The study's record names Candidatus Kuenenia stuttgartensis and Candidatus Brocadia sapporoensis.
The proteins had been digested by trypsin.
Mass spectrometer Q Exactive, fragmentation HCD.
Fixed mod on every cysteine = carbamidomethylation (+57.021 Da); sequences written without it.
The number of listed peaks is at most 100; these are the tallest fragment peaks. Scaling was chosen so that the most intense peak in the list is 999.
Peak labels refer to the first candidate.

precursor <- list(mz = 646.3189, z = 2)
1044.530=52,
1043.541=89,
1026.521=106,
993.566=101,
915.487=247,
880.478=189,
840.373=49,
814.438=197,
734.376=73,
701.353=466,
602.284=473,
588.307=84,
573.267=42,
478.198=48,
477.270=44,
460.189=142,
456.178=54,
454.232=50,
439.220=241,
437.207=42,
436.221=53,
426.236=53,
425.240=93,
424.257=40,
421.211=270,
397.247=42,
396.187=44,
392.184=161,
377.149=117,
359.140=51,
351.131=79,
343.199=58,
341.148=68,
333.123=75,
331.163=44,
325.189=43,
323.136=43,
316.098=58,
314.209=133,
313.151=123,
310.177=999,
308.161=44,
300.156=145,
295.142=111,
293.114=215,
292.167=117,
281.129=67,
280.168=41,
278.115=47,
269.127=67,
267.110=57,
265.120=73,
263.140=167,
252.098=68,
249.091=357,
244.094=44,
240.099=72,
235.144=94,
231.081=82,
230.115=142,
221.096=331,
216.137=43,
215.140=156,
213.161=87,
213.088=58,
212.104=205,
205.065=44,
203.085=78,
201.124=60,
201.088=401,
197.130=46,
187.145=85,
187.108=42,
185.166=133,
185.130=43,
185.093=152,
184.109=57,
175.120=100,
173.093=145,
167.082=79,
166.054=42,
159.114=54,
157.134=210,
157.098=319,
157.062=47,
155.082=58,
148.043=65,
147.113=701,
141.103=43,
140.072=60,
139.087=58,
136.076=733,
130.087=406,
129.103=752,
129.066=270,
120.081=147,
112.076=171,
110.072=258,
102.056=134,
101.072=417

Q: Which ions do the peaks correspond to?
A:
| m/z | ion |
|---|---|
| 147.11 | y1 |
| 310.18 | y2 |
| 439.22 | y3 |
| 602.28 | y4 |
| 701.35 | y5 |
| 814.44 | y6 |
| 915.49 | y7 |
| 1043.54 | y8 |
| 249.09 | b2 |
| 377.15 | b3 |
| 478.20 | b4 |
| 129.10 | y1-H2O |
| 130.09 | y1-NH3 |
| 292.17 | y2-H2O |
| 421.21 | y3-H2O |
| 1026.52 | y8-NH3 |
| 185.09 | b2-CH4SO |
| 231.08 | b2-H2O |
| 313.15 | b3-CH4SO |
| 359.14 | b3-H2O |
| 460.19 | b4-H2O |
| 573.27 | b5-H2O |
| 221.10 | a2 |
| 185.17 | internal-IV-CO |
| 187.15 | internal-TI-CO |
| 197.13 | internal-TI-H2O |
| 212.10 | internal-TQ-H2O |
| 213.16 | internal-IV |
| 215.14 | internal-TI |
| 230.12 | internal-TQ |
| 235.14 | internal-VY-CO |
| 263.14 | internal-VY |
| 265.12 | internal-YE-CO |
| 293.11 | internal-YE |
| 314.21 | internal-TIV |
| 325.19 | internal-QTI-H2O |
| 331.16 | internal-TQT |
| 343.20 | internal-QTI |
| 392.18 | internal-VYE |
| 456.18 | internal-YEY |
| 477.27 | internal-TIVY |
| 101.07 | Q immonium |
| 102.06 | E immonium |
| 136.08 | Y immonium |

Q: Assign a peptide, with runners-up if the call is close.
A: M(ox)TQTIVYEYK
Estimated probability: 99%